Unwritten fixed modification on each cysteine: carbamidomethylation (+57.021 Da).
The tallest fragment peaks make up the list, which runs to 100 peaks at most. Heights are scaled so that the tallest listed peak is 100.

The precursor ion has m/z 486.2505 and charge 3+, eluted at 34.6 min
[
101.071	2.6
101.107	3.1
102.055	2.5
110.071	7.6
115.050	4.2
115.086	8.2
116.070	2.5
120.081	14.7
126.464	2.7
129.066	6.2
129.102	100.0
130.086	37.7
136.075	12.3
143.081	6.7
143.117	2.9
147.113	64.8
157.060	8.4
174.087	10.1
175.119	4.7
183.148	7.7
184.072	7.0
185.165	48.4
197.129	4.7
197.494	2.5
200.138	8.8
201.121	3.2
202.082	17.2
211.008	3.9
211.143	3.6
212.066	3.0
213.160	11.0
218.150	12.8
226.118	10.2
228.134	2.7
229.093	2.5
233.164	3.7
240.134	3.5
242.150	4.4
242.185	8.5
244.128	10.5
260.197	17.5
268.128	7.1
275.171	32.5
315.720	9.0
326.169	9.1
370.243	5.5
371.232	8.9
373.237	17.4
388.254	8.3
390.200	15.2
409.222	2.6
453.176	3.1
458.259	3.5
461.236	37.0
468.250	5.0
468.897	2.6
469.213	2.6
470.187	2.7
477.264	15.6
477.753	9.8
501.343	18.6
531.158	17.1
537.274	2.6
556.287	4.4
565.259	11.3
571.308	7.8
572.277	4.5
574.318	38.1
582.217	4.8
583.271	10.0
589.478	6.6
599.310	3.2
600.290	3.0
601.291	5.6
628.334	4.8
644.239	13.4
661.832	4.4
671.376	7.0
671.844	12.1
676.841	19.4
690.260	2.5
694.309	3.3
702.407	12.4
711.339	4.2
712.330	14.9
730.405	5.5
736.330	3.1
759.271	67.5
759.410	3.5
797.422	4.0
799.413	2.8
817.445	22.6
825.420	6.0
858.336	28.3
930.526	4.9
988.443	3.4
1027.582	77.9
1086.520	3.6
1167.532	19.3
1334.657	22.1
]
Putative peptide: NSNNPLN(deam)KLADGAK
ID confidence: 99%
Mods: deamidation on N7
Error: -1.4 ppm
Explained intensity: 46%
Backbone bonds with an ion: 13 of 13
Protein: Conidiation-specific protein 6 (SMACR_05208, A0A8S8ZSI3)
Position in protein: 26-39
Species: Sordaria macrospora
Neutral mass: 1455.730 Da
Annotation:
101.107	immonium K
129.102	y1-H2O
130.086	y1-NH3
147.113	y1
174.087	a2
184.072	b2-H2O
200.138	y2-H2O
201.121	y2-NH3
202.082	b2
218.150	y2
275.171	y3
326.169	internal PLN(deam)
390.200	y4
409.222	y8++
461.236	y5
571.308	y11++
574.318	y6
583.271	b11-NH3++
628.334	y12++
671.844	y13++
702.407	y7
817.445	y8
930.526	y9
1027.582	y10

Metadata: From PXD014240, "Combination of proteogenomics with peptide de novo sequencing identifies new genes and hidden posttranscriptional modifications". Species: Sordaria macrospora. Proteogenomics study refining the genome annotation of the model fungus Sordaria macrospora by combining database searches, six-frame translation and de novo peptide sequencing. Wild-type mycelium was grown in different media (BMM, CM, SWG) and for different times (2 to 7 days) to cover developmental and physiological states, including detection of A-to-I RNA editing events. Sample details: strain: R19027 (wild type); genotype: wild type; genome: PRJNA391581; material: mycelium; time: 7 days; medium: BMM liquid medium; method: trypsin digestion, pH 8. Proteins were cut into peptides with trypsin.